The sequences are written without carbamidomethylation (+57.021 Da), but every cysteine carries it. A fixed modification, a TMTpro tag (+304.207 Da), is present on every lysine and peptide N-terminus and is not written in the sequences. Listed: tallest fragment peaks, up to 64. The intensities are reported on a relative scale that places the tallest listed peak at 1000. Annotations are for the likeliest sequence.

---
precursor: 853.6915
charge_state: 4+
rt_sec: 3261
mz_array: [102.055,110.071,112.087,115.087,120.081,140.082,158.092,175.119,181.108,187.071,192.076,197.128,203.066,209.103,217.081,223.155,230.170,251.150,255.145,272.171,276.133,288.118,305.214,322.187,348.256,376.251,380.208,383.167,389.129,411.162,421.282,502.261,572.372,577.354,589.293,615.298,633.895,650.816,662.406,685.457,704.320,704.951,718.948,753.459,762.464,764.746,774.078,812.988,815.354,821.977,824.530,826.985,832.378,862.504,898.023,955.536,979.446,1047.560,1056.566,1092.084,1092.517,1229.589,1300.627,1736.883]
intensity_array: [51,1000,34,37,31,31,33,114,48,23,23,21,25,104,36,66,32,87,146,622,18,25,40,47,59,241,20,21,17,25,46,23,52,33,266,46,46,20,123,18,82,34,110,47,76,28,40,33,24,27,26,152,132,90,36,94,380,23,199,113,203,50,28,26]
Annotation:
mz,ion
102.055,Imm-E
110.071,Imm-H
112.087,Imm-R-NH3
120.081,Imm-F
158.092,y1-NH3
175.119,y1
181.108,AH-CO internal
187.071,AD internal
197.128,PV internal
203.066,DS internal
209.103,AH internal
217.081,SE internal
223.155,HL-CO internal
251.150,HL internal
255.145,y2-NH3
272.171,y2
276.133,FQ internal
288.118,SEA internal
305.214,intact tag
322.187,AHL internal
348.256,a1
376.251,b1
389.129,ADSD internal
411.162,SDAH internal
421.282,b5^2
502.261,y4
572.372,b3
577.354,b9^2
589.293,y5
615.298,y10^2
633.895,b10^2
650.816,y11^2
662.406,b11^2
685.457,b4
704.320,y6
718.948,b12^2
753.459,b13-H2O^2
762.464,b13^2
774.078,b21^3
815.354,y7-NH3
824.530,b5-NH3
826.985,b14^2
832.378,y7
862.504,b15^2
898.023,b16^2
955.536,b17^2
979.446,y8
1047.560,b19-H2O^2
1056.566,b19^2
1092.084,b20^2
1229.589,y10
1300.627,y11
ID: APVIRPGGTLGLSEAADSDAHLFQDSTEPR 0.99
Chemical formula: C141[13C]7H236N40[15N]2O50 | Monoisotopic mass: 3410.7391 Da | Mass error: -0.6 ppm | Share of listed intensity explained: 91% | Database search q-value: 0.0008 | Protein: 182 kDa tankyrase-1-binding protein (TNKS1BP1, Q9C0C2) | Position in protein: 1585-1614 | Organism: Homo sapiens | Measured neutral mass: 3410.737 Da | Residues whose order the peaks leave open: P2-V3, P6-T9, S18-D19, T27-E28

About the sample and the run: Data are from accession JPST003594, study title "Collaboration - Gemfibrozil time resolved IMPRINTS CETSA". Sample source (organism): Homo sapiens. PC3 cells treated with gemfibrozil or DMSO, heat-challenged at several temperatures, soluble proteins digested, TMT16 labelled and pooled per temperature, fractionated offline, analysed on a Q Exactive. enzyme=trypsin. The fragmentation method was HCD, and the measurements were made on Q Exactive.